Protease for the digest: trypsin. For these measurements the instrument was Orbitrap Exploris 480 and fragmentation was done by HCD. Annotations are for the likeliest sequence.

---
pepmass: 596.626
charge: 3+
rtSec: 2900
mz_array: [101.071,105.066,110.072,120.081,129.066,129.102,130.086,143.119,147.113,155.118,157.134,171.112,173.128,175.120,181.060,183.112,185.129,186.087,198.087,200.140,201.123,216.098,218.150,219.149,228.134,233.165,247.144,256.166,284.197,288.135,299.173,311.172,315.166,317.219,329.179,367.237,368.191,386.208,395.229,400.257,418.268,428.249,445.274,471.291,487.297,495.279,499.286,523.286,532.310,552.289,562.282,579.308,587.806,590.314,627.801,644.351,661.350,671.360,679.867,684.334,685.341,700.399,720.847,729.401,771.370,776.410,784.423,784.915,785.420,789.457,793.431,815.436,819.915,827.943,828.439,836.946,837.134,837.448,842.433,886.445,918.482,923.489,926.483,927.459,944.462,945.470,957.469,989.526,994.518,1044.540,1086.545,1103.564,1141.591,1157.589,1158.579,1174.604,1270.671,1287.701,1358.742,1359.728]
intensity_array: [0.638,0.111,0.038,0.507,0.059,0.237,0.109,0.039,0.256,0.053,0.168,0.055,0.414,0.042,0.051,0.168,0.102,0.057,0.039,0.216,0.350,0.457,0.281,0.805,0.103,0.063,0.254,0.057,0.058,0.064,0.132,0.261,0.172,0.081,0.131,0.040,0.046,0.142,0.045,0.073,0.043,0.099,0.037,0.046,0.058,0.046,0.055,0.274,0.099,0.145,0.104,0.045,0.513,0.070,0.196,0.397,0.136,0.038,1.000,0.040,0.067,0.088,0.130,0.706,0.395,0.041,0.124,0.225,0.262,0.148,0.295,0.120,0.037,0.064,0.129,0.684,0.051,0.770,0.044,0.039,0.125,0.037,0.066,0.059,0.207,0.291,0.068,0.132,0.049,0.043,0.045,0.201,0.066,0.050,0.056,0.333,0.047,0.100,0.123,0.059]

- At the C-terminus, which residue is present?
  Arginine, symbol R.

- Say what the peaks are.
  y1 +R (175.12), y4 +PSK (487.30), y8 (923.49), y9 +A (994.52), y10 2+ +E (562.28), y11 2+ +M (627.80), y12 2+ +W (720.85), y13 2+ +T (771.37), b2 +FV (247.14), a2 (219.15), Imm-Q (101.07), Imm-H (110.07), Imm-F (120.08)

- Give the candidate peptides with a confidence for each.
  FVTWMEAQGHNPSKR - 99%
Probably co-isolated: ISQVAIANAEKESQVAK, 3+, precursor 596.00. Ions: y1 (147.11), b2 (201.12), y2 (218.15), y3 (317.22), b3 (329.18), b4 (428.25), y4 (445.27), b5 (499.29), y5 (532.31), y6 (661.35), y9 (989.53), y10 (1103.56), y11 (1174.60)